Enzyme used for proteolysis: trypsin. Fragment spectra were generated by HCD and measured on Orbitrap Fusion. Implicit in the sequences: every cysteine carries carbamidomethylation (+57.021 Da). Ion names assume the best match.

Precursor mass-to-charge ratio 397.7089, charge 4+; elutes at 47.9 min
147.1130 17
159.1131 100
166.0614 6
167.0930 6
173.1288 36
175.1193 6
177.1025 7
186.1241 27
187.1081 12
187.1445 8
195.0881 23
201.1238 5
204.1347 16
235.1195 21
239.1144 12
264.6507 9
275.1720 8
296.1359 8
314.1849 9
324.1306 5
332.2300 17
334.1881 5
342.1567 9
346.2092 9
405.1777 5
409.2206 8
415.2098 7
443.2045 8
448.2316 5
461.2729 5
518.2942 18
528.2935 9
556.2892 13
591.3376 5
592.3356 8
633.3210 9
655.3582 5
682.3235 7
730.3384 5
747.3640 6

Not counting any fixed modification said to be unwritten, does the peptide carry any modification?
No, there is none to report.

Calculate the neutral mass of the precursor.
1586.806 Da, from (m/z − 1.00728) × 4.

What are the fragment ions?
147.1130 y1
159.1131 a2
187.1081 b2
296.1359 THG internal
332.2300 y3
342.1567 HGF internal
409.2206 LTHG internal
415.2098 y8-NH3++
443.2045 THGF internal
461.2729 y4
518.2942 y5
633.3210 y6
730.3384 y7-NH3
747.3640 y7

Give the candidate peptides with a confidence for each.
SVLTHGFVNDGEGKK
Match confidence: very strong, 98%
Competing matches: none